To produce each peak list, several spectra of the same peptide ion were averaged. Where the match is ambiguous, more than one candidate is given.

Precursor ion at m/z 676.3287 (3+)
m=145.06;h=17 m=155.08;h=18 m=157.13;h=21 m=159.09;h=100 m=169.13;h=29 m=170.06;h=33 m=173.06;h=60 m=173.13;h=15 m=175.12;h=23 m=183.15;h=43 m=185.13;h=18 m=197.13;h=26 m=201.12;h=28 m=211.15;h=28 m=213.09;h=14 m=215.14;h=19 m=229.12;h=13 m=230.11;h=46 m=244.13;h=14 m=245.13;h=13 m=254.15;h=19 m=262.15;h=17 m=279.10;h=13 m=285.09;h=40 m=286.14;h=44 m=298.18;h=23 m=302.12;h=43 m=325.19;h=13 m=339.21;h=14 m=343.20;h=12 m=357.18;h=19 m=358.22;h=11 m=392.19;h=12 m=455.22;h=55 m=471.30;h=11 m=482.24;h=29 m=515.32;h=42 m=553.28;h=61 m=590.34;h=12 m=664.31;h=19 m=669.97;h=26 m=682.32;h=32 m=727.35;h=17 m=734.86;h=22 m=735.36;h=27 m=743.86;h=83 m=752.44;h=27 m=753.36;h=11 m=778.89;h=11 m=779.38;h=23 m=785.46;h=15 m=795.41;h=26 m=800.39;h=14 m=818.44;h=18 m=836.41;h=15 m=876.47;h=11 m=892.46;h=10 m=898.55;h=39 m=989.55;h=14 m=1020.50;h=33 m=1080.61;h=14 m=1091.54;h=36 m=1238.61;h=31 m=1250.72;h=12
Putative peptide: [Acetyl]-ELAAFSQFASDLDDATRK (90%)
Mods: acetylation on the N-terminus; Formula: C88H135N23O32; Calculated mass: 2025.9643 Da; Bond coverage: 6 of 17; Protein: ATP synthase subunit alpha (atpA, P0ABB0); Residues: 402-419
What each peak is: 818.44: y7, 1020.50: y9 +SD, 1091.54: y10 +A, 1238.61: y11 +F, 727.35: y13^2 +SQ, 836.41: y15^2 +AF

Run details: The sample material stems from Escherichia coli. Fragmentation method: HCD.